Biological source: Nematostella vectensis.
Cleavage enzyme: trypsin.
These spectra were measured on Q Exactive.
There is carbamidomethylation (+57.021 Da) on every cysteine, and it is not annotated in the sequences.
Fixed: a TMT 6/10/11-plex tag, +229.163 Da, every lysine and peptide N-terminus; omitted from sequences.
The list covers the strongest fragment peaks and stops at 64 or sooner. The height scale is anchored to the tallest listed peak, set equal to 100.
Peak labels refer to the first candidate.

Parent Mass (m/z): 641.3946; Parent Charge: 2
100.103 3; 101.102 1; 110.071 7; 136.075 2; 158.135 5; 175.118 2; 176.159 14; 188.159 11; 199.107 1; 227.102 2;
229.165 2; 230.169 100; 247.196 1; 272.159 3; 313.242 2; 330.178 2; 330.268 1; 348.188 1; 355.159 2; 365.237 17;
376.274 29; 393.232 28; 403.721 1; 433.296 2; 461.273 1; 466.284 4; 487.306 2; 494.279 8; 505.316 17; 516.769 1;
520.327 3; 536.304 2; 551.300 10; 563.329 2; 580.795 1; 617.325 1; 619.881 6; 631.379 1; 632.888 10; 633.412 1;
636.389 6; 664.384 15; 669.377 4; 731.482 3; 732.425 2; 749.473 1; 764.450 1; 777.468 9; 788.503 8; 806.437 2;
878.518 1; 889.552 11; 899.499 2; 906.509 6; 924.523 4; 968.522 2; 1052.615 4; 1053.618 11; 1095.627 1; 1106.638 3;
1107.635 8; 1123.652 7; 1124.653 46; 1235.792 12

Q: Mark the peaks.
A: {"376.274": "y1 +K", "505.316": "y2 +E", "731.482": "y4 +LL", "788.503": "y5 +G", "889.552": "y6 +T", "393.232": "b1 +Y", "494.279": "b2 +T", "551.300": "b3 +G", "664.384": "b4 +L", "777.468": "b5 +L", "906.509": "b6 +E", "487.306": "y2-H2O", "365.237": "a1", "466.284": "a2", "636.389": "a4", "749.473": "a5", "878.518": "a6", "272.159": "int TGL", "136.075": "immonium Y", "230.169": "intact tag"}

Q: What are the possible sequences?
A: YTGLLEK
Assignment confidence: confident
Not ruled out: none found

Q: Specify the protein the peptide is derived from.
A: Lissencephaly-1 homolog (v1g242515, A7S338), residues 45 to 51.

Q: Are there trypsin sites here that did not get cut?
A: None present.

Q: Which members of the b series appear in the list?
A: b1, b2, b3, b4, b5 and b6.

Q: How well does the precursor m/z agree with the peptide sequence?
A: By calculation the m/z is 641.3946, which means an error of 0.0 ppm.